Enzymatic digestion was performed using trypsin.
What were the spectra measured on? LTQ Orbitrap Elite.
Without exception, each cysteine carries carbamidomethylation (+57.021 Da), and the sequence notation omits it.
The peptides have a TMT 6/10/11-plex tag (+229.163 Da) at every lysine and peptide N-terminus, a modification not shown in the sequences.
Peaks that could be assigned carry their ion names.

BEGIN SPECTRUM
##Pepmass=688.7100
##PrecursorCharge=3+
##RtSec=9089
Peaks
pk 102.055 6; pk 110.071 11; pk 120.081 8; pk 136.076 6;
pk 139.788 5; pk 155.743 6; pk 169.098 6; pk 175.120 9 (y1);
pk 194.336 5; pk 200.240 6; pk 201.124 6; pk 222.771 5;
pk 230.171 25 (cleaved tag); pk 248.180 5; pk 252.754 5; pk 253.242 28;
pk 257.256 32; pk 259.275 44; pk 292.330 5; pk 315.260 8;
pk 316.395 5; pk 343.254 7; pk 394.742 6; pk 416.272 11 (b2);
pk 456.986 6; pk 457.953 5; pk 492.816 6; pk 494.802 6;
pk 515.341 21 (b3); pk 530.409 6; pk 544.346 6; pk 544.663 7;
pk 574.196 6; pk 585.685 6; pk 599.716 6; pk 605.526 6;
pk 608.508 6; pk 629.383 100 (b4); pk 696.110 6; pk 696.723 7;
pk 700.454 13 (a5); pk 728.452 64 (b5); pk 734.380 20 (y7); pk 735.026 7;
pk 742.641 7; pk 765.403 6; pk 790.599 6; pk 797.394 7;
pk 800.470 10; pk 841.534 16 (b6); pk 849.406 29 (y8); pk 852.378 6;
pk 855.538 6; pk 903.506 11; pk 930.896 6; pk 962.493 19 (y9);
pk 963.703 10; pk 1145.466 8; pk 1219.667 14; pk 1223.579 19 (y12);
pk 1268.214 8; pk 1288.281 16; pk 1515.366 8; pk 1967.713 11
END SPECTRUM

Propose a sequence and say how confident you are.
1. SVVNVISSSLDGSTVTNR [99%]

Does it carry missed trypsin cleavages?
It has none.

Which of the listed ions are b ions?
b2, b3, b4, b5 and b6.

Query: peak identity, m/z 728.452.
Peak at m/z 728.452, assigned b5: the first 5 residues (SVVNV), charge 1+.